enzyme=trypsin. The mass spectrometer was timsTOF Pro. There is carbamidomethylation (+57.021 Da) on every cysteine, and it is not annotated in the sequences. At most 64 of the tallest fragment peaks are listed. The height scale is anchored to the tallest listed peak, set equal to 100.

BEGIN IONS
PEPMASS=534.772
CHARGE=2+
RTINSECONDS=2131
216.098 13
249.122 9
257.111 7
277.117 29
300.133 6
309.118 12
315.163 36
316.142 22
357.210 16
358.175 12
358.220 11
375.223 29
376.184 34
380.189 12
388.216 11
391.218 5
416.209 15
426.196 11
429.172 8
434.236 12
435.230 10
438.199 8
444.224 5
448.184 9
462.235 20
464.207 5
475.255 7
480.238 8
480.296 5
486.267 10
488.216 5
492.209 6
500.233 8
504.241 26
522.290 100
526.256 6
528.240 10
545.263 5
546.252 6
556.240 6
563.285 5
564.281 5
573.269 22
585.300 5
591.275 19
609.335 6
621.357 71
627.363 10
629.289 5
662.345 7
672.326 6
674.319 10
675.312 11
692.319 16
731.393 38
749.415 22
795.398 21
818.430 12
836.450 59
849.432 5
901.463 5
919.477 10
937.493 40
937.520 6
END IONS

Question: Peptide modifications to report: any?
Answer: No, nothing to report.

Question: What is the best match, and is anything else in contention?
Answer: MTSQVFEVK
Est. probability: 99%

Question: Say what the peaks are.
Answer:
internal SQV	315.163
y3-H2O	357.210
internal VFE-H2O	358.175
y3	375.223
internal VFE	376.184
internal TSQV	416.209
b4	448.184
internal SQVF	462.235
internal VFEV	475.255
internal QVFE	504.241
y4	522.290
p-NH3(2+)	526.256
y5	621.357
y6	749.415
y7-H2O	818.430
y7	836.450
y8-H2O	919.477
y8	937.493

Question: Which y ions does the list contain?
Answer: y3, y4, y5, y6, y7 and y8.

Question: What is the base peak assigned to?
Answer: m/z 522.290 represents y4, namely the last 4 residues (FEVK), charge 1+.

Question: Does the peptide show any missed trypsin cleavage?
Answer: No missed sites.

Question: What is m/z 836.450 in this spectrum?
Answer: Peak m/z 836.450 -> y7: the last 7 residues (SQVFEVK), charge 1+.